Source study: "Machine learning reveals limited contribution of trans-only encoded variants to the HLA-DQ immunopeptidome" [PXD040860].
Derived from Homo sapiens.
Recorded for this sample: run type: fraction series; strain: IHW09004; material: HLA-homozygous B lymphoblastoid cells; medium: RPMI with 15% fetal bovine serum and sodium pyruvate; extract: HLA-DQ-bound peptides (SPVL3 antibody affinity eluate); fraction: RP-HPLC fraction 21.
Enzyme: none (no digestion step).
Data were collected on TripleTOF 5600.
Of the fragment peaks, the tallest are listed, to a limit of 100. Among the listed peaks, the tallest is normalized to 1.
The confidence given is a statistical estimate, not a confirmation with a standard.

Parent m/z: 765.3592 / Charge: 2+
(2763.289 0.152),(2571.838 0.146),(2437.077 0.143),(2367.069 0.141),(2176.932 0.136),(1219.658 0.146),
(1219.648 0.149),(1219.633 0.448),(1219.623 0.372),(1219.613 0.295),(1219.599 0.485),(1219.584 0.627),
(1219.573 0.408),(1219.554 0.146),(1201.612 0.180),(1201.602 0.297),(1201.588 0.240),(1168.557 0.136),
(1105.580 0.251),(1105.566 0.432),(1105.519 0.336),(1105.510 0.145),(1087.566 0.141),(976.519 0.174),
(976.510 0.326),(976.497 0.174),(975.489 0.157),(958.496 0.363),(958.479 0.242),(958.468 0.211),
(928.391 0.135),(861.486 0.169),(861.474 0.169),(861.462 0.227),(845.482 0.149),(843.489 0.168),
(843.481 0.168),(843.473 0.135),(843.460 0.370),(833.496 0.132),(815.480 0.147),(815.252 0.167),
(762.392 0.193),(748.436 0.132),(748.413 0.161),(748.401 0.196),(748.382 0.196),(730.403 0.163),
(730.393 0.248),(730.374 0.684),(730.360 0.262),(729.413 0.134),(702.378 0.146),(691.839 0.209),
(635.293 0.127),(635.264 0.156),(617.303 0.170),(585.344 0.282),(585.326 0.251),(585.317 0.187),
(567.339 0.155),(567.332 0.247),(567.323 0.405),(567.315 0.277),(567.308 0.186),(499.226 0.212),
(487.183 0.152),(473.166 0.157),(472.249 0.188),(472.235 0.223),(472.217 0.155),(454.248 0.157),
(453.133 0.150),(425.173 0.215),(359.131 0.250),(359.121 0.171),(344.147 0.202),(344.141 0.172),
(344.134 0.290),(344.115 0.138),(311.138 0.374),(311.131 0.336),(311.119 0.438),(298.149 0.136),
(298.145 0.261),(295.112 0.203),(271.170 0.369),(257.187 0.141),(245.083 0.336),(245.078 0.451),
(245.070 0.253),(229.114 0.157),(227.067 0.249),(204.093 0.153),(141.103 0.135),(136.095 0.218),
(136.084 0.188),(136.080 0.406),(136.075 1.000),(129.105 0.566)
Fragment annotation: y2 311.119, y3 425.173, b2 245.078, b3 344.147, b4 472.235, b5 585.326, b6 748.382, b7 861.474, b8 976.497, b10 1219.584, b11 2+ 691.839, y9-H2O 1168.557, b2-H2O 227.067, b5-H2O 567.315, b6-H2O 730.374, b7-H2O 843.460, b8-H2O 958.496, b10-H2O 1201.588, internal-DEN 359.121, imm Y 136.075
Ranked matches: {"EDVKIYLDENYE": 0.99}
Formula: C68H100N14O26 | Calculated mass: 1528.6933 Da | Mass error: +6.9 ppm | Explained intensity: 28% | Cleavages seen: 10 of 11 | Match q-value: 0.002 | From protein: Integral membrane protein 2C (ITM2C, Q9NQX7) | Taxon: Homo sapiens | Stretches of unproven order: E1-D2